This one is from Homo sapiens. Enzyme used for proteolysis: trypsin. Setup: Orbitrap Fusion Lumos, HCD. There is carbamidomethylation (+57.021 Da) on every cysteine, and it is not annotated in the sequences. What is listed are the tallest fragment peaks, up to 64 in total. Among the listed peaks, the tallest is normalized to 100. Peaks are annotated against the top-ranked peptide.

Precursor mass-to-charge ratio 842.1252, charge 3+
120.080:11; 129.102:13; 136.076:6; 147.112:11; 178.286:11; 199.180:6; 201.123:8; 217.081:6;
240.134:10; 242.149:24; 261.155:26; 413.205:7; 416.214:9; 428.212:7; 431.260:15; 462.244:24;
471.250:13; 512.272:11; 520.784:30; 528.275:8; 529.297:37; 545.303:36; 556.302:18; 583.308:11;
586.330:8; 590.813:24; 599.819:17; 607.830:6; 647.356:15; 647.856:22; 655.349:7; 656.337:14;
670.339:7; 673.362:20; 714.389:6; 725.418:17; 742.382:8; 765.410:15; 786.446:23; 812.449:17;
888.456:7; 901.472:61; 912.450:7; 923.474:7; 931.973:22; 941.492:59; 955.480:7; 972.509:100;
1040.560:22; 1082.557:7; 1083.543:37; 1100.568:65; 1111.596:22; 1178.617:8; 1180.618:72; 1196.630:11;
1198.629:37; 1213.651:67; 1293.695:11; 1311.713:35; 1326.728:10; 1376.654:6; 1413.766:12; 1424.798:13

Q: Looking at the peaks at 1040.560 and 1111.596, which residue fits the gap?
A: gap=71.036; residue=alanine (A); residue mass=71.037

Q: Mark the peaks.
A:
mz,ion
972.509,y9
1180.618,b12-H2O
1213.651,y11
1100.568,y10
901.472,y8
941.492,b9
1083.543,y10-NH3
1198.629,b12
529.297,b5
545.303,y5
1311.713,b13
520.784,b10(2+)
261.155,y2
590.813,b12-H2O(2+)
462.244,b9-H2O(2+)
242.149,int LQ
786.446,y7
647.856,b13-H2O(2+)+i
1111.596,b11
1040.560,b10
673.362,y6
556.302,b11(2+)
725.418,b7
599.819,b12(2+)
812.449,b8
431.260,y4
647.356,b13-H2O(2+)
656.337,y6-NH3
129.102,y1-H2O
471.250,b9(2+)
1424.798,b14
1413.766,y13
583.308,int PVSEVA
1196.630,y11-NH3
1293.695,b13-H2O
147.112,y1
512.272,b5-NH3
1326.728,y12
416.214,b4
528.275,y5-NH3
201.123,int SI
428.212,int LQAD
955.480,y9-NH3
923.474,b9-H2O
1082.557,y10-H2O
413.205,int PVSE
217.081,int SE

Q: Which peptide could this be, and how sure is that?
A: KASELPVSEVASILQADLQNGLNK (confidence 99%)

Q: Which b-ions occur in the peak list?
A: b4, b5, b7, b8, b9, b10, b11, b12, b13 and b14.

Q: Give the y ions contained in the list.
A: y1, y2, y4, y5, y6, y7, y8, y9, y10, y11, y12 and y13.

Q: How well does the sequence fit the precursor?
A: The expected m/z is 842.1254, making the error -0.3 ppm.

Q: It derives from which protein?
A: Calcium-transporting ATPase type 2C member 1 (ATP2C1, P98194), residues 25 to 48.